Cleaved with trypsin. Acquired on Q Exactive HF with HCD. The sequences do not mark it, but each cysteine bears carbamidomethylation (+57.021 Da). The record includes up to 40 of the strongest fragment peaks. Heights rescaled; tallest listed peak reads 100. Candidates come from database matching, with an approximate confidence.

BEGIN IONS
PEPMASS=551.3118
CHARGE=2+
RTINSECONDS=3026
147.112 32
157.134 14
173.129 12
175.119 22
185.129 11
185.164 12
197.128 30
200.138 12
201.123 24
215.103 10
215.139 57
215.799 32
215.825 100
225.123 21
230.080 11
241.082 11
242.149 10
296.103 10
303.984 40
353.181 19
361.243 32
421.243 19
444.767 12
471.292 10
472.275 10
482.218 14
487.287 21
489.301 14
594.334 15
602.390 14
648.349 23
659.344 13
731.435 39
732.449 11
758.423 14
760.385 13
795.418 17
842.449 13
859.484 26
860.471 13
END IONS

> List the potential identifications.
ELQELQTLK
Match confidence: near certain, 99%

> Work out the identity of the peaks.
215.139 -> a2, 731.435 -> y6, 147.112 -> y1, 361.243 -> y3, 859.484 -> y7, 225.123 -> b2-H2O, 421.243 -> y7-H2O^2, 353.181 -> b3-H2O, 482.218 -> b4-H2O, 489.301 -> y4, 602.390 -> y5, 471.292 -> y4-H2O, 472.275 -> y4-NH3

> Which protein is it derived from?
Bassoon presynaptic cytomatrix protein (BSN, E1BMN9), residues 2401 to 2409.